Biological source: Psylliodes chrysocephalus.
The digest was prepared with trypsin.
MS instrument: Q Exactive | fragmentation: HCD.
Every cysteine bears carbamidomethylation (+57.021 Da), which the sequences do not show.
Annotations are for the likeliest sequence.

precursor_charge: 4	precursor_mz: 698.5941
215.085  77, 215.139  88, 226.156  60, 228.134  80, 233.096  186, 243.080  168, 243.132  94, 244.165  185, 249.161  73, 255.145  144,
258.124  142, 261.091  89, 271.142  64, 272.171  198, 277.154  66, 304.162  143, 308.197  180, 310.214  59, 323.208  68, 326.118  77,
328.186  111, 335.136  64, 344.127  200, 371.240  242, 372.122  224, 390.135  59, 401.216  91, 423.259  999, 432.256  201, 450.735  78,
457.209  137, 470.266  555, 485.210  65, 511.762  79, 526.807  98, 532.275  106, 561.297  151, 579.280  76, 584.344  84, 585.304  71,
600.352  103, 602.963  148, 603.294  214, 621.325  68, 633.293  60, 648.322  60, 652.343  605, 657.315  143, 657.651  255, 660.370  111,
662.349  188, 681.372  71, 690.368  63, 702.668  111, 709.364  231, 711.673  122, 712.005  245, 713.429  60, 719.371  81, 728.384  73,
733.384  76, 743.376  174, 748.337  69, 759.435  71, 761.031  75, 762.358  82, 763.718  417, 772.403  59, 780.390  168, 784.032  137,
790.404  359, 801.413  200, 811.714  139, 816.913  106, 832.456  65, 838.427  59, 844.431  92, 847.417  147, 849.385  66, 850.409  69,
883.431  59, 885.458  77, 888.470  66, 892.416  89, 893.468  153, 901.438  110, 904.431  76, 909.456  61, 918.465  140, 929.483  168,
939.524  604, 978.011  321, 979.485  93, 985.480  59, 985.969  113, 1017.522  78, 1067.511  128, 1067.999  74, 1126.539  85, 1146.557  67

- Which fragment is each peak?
  233.096 a2 | 243.080 b2-H2O | 258.124 y4-NH3(2+) | 261.091 b2 | 304.162 y2 | 323.208 int PPK | 335.136 int YGN | 372.122 b3-H2O | 390.135 b3 | 485.210 b4-H2O | 532.275 y4 | 621.325 y10-H2O(2+) | 652.343 y16(3+) | 660.370 y5 | 709.364 y18(3+) | 743.376 y12(2+) | 759.435 y6 | 763.718 y19(3+) | 801.413 y20(3+) | 816.913 y13(2+) | 844.431 y21(3+) | 929.483 y15(2+) | 978.011 y16(2+) | 1017.522 y8 | 1146.557 y9

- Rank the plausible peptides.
  EMELYGNPPKFPEIEEEVKVEER [99%]

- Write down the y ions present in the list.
  y2, y4, y5, y6, y8, y9, y12, y13, y15, y16, y18, y19, y20 and y21.